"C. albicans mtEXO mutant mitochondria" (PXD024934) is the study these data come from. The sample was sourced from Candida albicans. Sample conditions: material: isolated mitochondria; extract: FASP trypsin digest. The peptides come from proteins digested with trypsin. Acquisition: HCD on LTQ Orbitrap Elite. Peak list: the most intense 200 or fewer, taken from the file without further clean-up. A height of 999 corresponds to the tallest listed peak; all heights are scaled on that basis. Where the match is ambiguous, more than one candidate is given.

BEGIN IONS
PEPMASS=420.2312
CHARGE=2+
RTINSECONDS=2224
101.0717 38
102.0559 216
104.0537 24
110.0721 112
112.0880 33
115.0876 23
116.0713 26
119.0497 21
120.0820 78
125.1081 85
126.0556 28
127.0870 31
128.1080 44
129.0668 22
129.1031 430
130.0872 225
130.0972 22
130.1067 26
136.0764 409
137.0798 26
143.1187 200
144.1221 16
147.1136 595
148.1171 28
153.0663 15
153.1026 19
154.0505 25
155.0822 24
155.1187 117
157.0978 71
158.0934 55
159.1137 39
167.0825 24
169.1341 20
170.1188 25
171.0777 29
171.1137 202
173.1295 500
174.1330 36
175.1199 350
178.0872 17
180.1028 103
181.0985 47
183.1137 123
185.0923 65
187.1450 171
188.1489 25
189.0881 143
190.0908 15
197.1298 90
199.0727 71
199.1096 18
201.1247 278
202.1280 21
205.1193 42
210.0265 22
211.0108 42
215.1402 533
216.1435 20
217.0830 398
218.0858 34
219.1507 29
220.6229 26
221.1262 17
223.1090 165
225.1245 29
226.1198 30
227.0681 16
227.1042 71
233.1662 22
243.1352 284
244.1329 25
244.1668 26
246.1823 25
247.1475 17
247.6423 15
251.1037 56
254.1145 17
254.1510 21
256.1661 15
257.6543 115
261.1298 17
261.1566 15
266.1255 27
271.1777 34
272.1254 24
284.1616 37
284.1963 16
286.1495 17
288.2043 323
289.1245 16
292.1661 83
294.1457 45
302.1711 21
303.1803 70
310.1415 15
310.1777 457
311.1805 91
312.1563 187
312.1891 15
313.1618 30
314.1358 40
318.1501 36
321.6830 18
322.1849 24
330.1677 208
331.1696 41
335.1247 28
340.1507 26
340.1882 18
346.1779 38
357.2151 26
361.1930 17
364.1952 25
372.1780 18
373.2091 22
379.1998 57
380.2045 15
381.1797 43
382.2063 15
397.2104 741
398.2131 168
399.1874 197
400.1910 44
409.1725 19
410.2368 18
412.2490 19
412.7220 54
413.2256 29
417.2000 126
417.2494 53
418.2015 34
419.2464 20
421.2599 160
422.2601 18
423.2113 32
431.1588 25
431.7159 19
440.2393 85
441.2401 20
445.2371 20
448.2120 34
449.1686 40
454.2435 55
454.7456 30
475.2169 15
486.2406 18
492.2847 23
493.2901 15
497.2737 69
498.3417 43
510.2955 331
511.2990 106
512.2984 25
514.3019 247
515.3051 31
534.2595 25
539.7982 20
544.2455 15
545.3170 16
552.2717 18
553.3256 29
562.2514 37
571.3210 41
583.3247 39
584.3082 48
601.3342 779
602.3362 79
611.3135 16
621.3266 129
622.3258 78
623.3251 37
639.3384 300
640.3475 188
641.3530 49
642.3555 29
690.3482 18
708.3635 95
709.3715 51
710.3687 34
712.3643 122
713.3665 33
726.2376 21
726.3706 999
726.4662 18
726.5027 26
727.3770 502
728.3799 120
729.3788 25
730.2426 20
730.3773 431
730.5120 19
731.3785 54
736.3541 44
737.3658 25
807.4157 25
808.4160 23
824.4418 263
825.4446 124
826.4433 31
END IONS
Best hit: LSEISYK 99%
Mods: none; Formula: C38H62N8O13; Theoretical neutral mass: 838.4436 Da; Intensity explained: 46%; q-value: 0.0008; Protein: Large ribosomal subunit protein mL49 (IMG2, A0A1D8PM86); Protein positions: 27-33; Protein's organism: Candida albicans; Observed mass: 838.448 Da; Order not shown by the fragments: none
Fragment matches: 726.3706 [y6], 397.2104 [y3], 147.1136 [y1], 727.3770 [y6 isotope], 173.1295 [a2], 310.1777 [y2], 129.1031 [y1-H2O], 136.0764 [imm(Y)], 510.2955 [y4], 639.3384 [y5], 201.1247 [b2], 130.0872 [y1-NH3], 102.0559 [imm(E)], 330.1677 [b3], 640.3475 [y5 isotope], 312.1563 [b3-H2O], 398.2131 [y3 isotope], 621.3266 [y5-H2O], 417.2000 [int SEIS], 183.1137 [b2-H2O], 728.3799 [y6 2nd isotope], 511.2990 [y4 isotope], 708.3635 [y6-H2O], 311.1805 [y2 isotope], 292.1661 [y2-H2O], 622.3258 [y5-H2O isotope], 379.1998 [y3-H2O], 709.3715 [y6-H2O isotope], 641.3530 [y5 2nd isotope], 331.1696 [b3 isotope], 623.3251 [y5-H2O 2nd isotope], 174.1330 [a2 isotope], 710.3687 [y6-H2O 2nd isotope], 418.2015 [int SEIS isotope], 313.1618 [b3-H2O isotope], 642.3555 [y5 3rd isotope], 148.1171 [y1 isotope], 130.1067 [y1-H2O isotope], 137.0798 [imm(Y) isotope], 729.3788 [y6 3rd isotope], 512.2984 [y4 2nd isotope], 492.2847 [y4-H2O], 202.1280 [b2 isotope], 302.1711 [a3], 493.2901 [y4-H2O isotope], 380.2045 [y3-H2O isotope]